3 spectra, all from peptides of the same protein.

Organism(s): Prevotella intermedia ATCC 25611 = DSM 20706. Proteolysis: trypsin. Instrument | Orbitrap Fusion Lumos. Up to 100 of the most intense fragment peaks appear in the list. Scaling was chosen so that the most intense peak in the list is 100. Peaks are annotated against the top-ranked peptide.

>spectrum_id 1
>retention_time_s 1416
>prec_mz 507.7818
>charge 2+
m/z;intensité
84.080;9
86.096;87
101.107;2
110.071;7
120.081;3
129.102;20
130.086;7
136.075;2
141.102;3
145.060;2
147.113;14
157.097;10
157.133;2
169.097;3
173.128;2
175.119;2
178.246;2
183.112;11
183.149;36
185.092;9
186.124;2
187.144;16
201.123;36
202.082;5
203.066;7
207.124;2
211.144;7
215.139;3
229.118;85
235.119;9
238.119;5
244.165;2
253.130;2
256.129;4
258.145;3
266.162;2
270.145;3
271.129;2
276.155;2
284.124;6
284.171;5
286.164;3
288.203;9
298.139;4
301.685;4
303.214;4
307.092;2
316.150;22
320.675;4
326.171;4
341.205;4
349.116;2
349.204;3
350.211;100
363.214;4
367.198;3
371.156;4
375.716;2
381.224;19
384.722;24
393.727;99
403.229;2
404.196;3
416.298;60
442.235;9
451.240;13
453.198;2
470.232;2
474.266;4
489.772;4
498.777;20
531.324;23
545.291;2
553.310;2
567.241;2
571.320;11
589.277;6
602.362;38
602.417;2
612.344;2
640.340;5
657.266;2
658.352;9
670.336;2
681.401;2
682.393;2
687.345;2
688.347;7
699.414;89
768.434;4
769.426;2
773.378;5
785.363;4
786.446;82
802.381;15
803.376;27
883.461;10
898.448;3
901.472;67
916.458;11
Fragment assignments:
y(1)	147.11
y(2)	303.21
y(3)	416.30
y(4)	531.32
y(5)	602.36
y(5)^2+	301.69
y(6)	699.41
y(6)^2+	350.21
y(7)	786.45
y(7)^2+	393.73
y(8)	901.47
y(8)^2+	451.24
b(2)	229.12
b(3)	316.15
y(1)-18	129.10
y(1)-17	130.09
y(6)-18	681.40
y(6)-17	682.39
y(6)-18^2+	341.21
y(7)-18	768.43
y(7)-17	769.43
y(7)-18^2+	384.72
y(8)-18	883.46
y(8)-18^2+	442.24
b(3)-18	298.14
a(2)	201.12
parent-18^2+	498.78
internal PA-28	141.10
internal SP-28	157.10
internal PA	169.10
internal SP	185.09
internal DS	203.07
internal SPA-18	238.12
internal SPA	256.13
internal PAD	284.12
internal DSPA	371.16
internal PADLR	553.31
Imm-K-17	84.08
Imm-L/I	86.10
Imm-K	101.11
First choice: IDSPADLRK
Confidence: 0.99
Probable co-eluting peptide: TLNVANC(+57.02)PK, charge 2, m/z 508.76; its peaks: b(2) 215.14, y(2) 244.17, y(3) 404.20, y(5) 589.28, y(6) 688.35, y(7) 802.38

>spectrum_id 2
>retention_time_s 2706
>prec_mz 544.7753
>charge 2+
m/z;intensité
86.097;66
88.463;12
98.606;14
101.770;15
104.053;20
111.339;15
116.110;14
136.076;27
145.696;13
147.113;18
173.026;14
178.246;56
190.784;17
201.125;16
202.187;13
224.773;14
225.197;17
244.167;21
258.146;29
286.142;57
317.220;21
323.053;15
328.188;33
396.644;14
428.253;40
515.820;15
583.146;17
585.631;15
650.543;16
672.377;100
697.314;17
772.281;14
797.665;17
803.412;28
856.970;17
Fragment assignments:
y(1)	147.11
y(2)	244.17
y(4)	428.25
y(6)	672.38
y(7)	803.41
b(3)	286.14
a(3)	258.15
Imm-L/I	86.10
Imm-M	104.05
First choice: DGLMPFPSPK
Confidence: 0.99

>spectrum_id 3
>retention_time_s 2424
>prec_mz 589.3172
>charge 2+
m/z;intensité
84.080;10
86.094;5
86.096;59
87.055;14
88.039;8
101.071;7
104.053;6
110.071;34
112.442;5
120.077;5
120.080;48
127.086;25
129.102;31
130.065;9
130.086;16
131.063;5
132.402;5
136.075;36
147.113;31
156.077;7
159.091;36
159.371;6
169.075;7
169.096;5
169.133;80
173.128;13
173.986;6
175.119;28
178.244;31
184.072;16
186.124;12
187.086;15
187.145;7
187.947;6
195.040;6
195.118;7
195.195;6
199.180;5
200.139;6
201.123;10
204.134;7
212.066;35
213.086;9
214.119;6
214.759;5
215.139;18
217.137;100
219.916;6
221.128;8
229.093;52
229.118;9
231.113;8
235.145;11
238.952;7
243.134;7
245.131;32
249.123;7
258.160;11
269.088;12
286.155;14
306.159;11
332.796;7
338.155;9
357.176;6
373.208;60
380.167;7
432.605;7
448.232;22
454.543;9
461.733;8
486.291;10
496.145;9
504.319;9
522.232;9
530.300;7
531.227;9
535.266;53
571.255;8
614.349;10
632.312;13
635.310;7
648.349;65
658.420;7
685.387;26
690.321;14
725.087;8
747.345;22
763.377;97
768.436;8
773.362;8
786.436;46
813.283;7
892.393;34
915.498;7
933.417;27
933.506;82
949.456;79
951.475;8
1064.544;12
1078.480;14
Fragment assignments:
y(1)	147.11
y(3)	373.21
y(4)	486.29
y(5)	614.35
y(6)	685.39
y(7)	786.44
y(8)	933.51
y(9)	1064.54
b(2)	245.13
y(1)-18	129.10
y(1)-17	130.09
y(8)-18	915.50
a(2)	217.14
Imm-K-17	84.08
Imm-L/I	86.10
Imm-Q	101.07
Imm-M	104.05
Imm-F	120.08
First choice: LMFTAQLPEK
Confidence: 0.99
Probable co-eluting peptide: NNWDLSC(+57.02)LR, charge 2, m/z 589.27; its peaks: y(1) 175.12, b(2) 229.09, y(3) 448.23, y(4) 535.27, y(5) 648.35, y(6) 763.38, y(7) 949.46

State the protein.
1-deoxy-D-xylulose-5-phosphate synthase (dxs, A0A2A6EHL3).

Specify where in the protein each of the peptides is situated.
IDSPADLRK (13-21), DGLMPFPSPK (101-110), LMFTAQLPEK (467-476).

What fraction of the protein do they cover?
Sequence coverage: 29/645 residues, 4%.